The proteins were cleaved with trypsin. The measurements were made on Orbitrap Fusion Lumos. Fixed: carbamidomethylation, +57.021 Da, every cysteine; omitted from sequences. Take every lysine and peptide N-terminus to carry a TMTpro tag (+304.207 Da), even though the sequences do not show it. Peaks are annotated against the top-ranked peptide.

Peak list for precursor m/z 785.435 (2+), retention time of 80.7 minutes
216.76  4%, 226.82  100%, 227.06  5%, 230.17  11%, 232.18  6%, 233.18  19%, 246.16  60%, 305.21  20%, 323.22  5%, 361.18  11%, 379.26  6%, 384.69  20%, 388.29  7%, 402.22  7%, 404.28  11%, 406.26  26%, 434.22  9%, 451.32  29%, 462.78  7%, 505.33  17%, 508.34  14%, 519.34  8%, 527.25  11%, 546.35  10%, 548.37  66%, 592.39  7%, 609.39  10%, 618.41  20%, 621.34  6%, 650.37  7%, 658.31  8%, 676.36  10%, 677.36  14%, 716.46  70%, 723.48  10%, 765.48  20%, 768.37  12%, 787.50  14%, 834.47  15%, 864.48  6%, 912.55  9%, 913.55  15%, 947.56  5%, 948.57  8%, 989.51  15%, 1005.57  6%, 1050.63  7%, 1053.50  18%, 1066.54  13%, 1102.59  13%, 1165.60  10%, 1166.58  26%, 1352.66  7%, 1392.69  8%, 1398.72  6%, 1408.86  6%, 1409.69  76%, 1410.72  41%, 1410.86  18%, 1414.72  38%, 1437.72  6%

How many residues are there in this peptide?
Number of residues: 11.

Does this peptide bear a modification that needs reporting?
No, there is none to report.

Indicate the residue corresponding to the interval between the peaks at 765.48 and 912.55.
The gap amounts to 147.07; the matching residue is phenylalanine (F) at residue mass 147.07.

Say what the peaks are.
246.16	y2+ +AR
361.18	y3+ +D
658.31	y6+ +PAE
406.26	b1+ +T
505.33	b2+ +V
618.41	b3+ +L
765.48	b4+ +F
912.55	b5+ +F
305.21	cleaved tag

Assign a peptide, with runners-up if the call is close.
- TVLFFPAEDAR [near certain]

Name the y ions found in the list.
y2, y3 and y6.